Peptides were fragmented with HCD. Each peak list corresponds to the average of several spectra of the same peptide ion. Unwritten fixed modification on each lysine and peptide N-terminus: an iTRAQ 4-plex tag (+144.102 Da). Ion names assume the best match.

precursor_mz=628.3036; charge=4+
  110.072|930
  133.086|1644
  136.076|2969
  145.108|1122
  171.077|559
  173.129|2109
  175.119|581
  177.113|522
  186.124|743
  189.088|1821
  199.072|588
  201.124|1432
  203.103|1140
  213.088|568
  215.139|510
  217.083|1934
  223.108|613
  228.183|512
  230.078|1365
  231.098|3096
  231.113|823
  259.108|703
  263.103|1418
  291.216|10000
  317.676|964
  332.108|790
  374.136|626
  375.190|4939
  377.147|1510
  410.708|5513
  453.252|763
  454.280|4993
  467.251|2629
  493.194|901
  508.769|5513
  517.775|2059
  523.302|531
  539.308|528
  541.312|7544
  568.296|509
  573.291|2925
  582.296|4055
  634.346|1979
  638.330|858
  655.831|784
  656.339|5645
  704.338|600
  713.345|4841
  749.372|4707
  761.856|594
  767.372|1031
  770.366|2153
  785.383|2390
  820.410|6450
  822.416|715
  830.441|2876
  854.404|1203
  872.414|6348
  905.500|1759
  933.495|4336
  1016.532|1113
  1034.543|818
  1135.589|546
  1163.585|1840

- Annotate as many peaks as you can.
  291.22 (y1 +K) | 454.28 (y2 +Y) | 541.31 (y3 +S) | 656.34 (y4 +D) | 785.38 (y5 +E) | 872.41 (y6 +S) | 634.35 (b4) | 317.68 (b4^2) | 749.37 (b5 +D) | 375.19 (b5^2) | 820.41 (b6 +A) | 410.71 (b6^2) | 933.50 (b7 +I) | 467.25 (b7^2) | 1034.54 (b8 +T) | 517.78 (b8^2) | 1163.59 (b9 +E) | 582.30 (b9^2) | 655.83 (b10^2 +F) | 713.35 (b11^2 +D) | 770.37 (b12^2 +N) | 523.30 (y3-H2O) | 638.33 (y4-H2O) | 767.37 (y5-H2O) | 854.40 (y6-H2O) | 1016.53 (b8-H2O) | 508.77 (b8-H2O^2) | 573.29 (b9-H2O^2) | 704.34 (b11-H2O^2) | 761.86 (b12-NH3^2) | 905.50 (a7) | 1135.59 (a9) | 189.09 (SE-CO internal) | 199.07 (SE-H2O internal) | 203.10 (TE-CO internal) | 213.09 (TE-H2O internal) | 215.14 (IT internal) | 217.08 (SE internal) | 230.08 (DN internal) | 231.10 (TE internal) | 263.10 (FD internal) | 332.11 (SED internal) | 377.15 (FDN internal) | 493.19 (TEFD internal) | 136.08 (immonium Y) | 145.11 (whole tag)

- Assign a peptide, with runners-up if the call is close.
    RAFDDAITEFDNVSEDSYK | 99%